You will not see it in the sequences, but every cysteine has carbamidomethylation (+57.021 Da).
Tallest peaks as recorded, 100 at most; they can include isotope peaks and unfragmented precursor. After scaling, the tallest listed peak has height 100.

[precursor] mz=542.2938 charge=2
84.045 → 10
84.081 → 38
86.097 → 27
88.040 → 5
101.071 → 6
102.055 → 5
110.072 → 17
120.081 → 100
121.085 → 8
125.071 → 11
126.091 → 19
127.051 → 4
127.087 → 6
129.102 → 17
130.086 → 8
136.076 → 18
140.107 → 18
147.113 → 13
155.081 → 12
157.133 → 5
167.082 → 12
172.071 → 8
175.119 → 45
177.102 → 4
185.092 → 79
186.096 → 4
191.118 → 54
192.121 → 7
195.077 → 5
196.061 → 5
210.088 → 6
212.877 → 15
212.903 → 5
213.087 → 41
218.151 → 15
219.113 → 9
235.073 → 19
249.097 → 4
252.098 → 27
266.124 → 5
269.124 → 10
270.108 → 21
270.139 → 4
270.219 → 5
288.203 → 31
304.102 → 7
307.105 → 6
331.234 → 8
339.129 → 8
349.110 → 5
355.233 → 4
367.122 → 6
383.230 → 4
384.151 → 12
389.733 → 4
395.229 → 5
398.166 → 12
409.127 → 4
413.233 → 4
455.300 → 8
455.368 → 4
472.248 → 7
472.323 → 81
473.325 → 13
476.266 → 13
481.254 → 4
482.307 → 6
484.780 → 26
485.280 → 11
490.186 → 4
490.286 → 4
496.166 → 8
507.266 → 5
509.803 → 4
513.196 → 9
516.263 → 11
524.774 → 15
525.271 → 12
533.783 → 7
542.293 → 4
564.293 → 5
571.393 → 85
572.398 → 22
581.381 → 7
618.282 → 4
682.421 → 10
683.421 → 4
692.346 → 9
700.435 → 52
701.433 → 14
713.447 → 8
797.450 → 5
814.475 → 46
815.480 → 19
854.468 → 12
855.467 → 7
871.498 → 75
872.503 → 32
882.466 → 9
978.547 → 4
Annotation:
- 175.119: y1 +R
- 288.203: y2 +L
- 472.323: y3 +K[Propionyl]
- 571.393: y4 +V
- 700.435: y5 +E
- 814.475: y6 +N
- 871.498: y7 +G
- 484.780: y8++ +P
- 213.087: b2 +DP
- 270.108: b3 +G
- 384.151: b4 +N
- 513.196: b5 +E
- 455.300: y3-NH3
- 682.421: y5-H2O
- 797.450: y6-NH3
- 854.468: y7-NH3
- 476.266: y8-NH3++
- 195.077: b2-H2O
- 252.098: b3-H2O
- 367.122: b4-NH3
- 496.166: b5-NH3
- 88.040: a1
- 185.092: a2
- 533.783: precursor-NH3++
- 542.293: precursor++
- 127.087: int PG-CO
- 155.081: int PG
- 172.071: int GN
- 269.124: int PGN
- 398.166: int PGNE
- 84.045: Imm-E-H2O
- 86.097: Imm-L/I
- 102.055: Imm-E
- 186.096: a2 13C
- 473.325: y3 13C
- 485.280: y8++ 13C
- 572.398: y4 13C
- 683.421: y5-H2O 13C
- 701.433: y5 13C
- 815.480: y6 13C
- 855.467: y7-NH3 13C
- 872.503: y7 13C
Candidate: DPGNEVK[Propionyl]LR
Estimated confidence: strong, 90%
Modified residues: propionylation on K7
Chemical formula: C46H78N14O16
Calculated monoisotopic mass: 1082.5720 Da
Mass error: +0.9 ppm
Explained intensity: 60%
Backbone bonds with an ion: 8 of 8
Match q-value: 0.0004
Protein: Enoyl-CoA delta isomerase 2 (Eci2, Q9WUR2)
Location: 54-62
Taxon: Mus musculus
Precursor neutral mass: 1082.573 Da
Residues whose order the peaks leave open: none

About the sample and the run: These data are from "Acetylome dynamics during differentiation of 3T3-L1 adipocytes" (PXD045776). The sample was prepared from Mus musculus. Experimental condition: strain: 3T3-L1; material: differentiating adipocyte cells; extract: acetyl-lysine peptide immunoaffinity enrichment. The sample was digested using trypsin. For these measurements the instrument was Q Exactive HF.